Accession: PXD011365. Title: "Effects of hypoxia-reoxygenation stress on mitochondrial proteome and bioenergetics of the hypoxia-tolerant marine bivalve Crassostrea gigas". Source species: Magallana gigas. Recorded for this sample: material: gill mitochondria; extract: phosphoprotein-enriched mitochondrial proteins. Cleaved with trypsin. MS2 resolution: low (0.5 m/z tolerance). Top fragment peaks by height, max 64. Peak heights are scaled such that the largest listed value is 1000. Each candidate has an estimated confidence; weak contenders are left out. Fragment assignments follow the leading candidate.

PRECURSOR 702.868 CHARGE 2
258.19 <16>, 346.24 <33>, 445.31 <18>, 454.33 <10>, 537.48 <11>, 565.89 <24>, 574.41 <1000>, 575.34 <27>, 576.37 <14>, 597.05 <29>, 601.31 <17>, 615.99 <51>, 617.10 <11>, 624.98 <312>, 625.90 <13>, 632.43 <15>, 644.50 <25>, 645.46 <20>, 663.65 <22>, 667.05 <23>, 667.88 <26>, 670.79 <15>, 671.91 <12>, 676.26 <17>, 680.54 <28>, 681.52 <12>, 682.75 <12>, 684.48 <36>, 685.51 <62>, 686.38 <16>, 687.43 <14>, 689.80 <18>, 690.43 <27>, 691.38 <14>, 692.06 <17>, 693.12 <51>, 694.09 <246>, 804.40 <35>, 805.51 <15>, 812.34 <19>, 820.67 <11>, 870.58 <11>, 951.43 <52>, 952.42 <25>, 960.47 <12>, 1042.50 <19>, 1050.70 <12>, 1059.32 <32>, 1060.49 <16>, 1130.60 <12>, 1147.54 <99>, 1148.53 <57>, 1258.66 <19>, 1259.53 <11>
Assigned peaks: y3 346.24; y4 445.31; y10^2+ 574.41; y11-H2O^2+ 615.99; y11^2+ 624.98; y6 690.43; y6 M+1 691.38; precursor-H2O^2+ 694.09; y7 804.40; y7 M+1 805.51; y8 951.43; y8 M+1 952.42; b9 960.47; y10 1147.54; y10 M+1 1148.53
Likeliest peptide: GVTPVFNNMVAQK 99%
Theoretical neutral mass: 1403.7231 Da | Share of listed intensity explained: 72% | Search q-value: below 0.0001 | Precursor neutral mass: 1403.721 Da